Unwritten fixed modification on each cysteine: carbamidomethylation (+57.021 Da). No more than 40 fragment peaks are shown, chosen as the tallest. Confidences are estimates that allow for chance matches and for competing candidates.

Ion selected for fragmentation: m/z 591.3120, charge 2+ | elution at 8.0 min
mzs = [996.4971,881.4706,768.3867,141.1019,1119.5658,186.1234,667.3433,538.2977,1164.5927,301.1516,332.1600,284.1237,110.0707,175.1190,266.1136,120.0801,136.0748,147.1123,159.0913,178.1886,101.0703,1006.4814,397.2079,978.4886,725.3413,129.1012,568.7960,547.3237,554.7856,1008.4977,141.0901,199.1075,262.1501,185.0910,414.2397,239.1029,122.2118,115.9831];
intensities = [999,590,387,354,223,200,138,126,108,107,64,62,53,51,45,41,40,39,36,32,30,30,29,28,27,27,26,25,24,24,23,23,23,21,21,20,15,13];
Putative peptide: QATLTEIYSR
Estimated confidence: 0.99
Not ruled out: none
Modifications: none | Calculated mass: 1180.6088 Da | Precursor error: +0.5 ppm | Bonds covered: 6 of 9 | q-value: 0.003 | Measured neutral mass: 1180.609 Da
Assigned peaks:
| m/z | ion |
|---|---|
| 175.1190 | y1 +R |
| 262.1501 | y2 +S |
| 538.2977 | y4 +IY |
| 667.3433 | y5 +E |
| 768.3867 | y6 +T |
| 881.4706 | y7 +L |
| 301.1516 | b3 +QAT |
| 414.2397 | b4 +L |
| 284.1237 | b3-NH3 |
| 397.2079 | b4-NH3 |
| 101.0703 | a1 |
| 136.0748 | Y immonium |

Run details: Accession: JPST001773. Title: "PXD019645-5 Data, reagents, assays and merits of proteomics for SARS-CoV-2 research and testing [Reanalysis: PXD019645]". Enzymatic digestion was performed using trypsin. Acquired on Orbitrap Fusion Lumos.